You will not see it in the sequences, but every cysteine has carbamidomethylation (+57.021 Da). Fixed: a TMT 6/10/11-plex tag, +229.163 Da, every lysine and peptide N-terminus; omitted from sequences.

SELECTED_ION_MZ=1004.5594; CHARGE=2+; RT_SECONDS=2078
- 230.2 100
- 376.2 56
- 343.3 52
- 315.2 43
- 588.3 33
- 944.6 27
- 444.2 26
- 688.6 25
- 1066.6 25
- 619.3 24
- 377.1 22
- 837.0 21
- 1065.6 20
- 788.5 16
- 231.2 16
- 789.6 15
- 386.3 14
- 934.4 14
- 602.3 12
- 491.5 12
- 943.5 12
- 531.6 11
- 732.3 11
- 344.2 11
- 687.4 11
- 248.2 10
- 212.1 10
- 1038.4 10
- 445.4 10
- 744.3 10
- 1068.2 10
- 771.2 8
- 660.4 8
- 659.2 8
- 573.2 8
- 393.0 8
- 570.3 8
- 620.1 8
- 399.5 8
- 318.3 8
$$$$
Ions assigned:
m/z 315.2: a1+
m/z 343.3: b1+
m/z 376.2: y1+
m/z 444.2: b2+
m/z 445.4: b2+ iso1
m/z 491.5: y2+
m/z 570.3: b4-H2O+
m/z 588.3: b4+
m/z 619.3: y3+
m/z 620.1: y3+ iso1
m/z 687.4: b5+
m/z 732.3: y4+
m/z 788.5: b6+
m/z 943.5: y6+
m/z 1065.6: b8+
Rank 1: ITSGVTYNPNLQDK
ID confidence: confident
Modifications: only the fixed ones
Formula: C83[13C]8H148N20[15N]2O28
Precursor error: -0.0 ppm
Bonds covered: 10 of 13
From protein: Enteropeptidase (Tmprss15, P97435)
Location: 64-77
Protein's organism: Mus musculus
Residues the ladder does not order: S3-G4, Y7-N8, P9-N10

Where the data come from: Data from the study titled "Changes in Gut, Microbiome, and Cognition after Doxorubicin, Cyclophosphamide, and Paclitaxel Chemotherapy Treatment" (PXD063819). Sample from Mus musculus. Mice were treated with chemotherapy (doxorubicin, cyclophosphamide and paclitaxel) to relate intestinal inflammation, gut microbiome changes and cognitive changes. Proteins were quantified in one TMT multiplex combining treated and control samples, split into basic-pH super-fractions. The peptides result from digestion with trypsin. Note that the instrument was Orbitrap Eclipse. Fragment m/z values are accurate only to about 0.5.